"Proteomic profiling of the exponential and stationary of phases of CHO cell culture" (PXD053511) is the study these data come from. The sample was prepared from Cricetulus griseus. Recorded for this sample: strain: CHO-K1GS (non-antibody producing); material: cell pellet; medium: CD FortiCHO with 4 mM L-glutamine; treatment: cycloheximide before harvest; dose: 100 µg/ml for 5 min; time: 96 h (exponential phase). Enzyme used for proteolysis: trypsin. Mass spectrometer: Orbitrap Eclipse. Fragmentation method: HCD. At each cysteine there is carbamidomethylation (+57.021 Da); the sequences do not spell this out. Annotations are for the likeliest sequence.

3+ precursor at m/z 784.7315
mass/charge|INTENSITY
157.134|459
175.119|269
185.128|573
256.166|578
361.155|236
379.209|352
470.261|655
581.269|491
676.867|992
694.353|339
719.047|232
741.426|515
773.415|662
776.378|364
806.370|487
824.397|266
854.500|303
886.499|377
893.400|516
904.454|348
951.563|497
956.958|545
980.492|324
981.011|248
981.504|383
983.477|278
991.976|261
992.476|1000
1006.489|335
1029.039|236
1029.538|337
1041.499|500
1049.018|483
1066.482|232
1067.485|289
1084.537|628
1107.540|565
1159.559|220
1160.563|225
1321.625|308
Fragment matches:
- 157.134: a2
- 175.119: y1
- 185.128: b2
- 256.166: b3
- 904.454: b18(2+)
- 956.958: y17(2+)
- 983.477: y18-18(2+)
- 992.476: y18(2+)
- 1049.018: y19(2+)
- 1084.537: y20(2+)
- 1159.559: y10
- 1160.563: y10 iso1
Shortlist: {"ALALAN[Deamidated]SDSVHIEDAEAVEQLR": "35%", "anything else": "65%"}
Precursor neutral mass: 2351.173 Da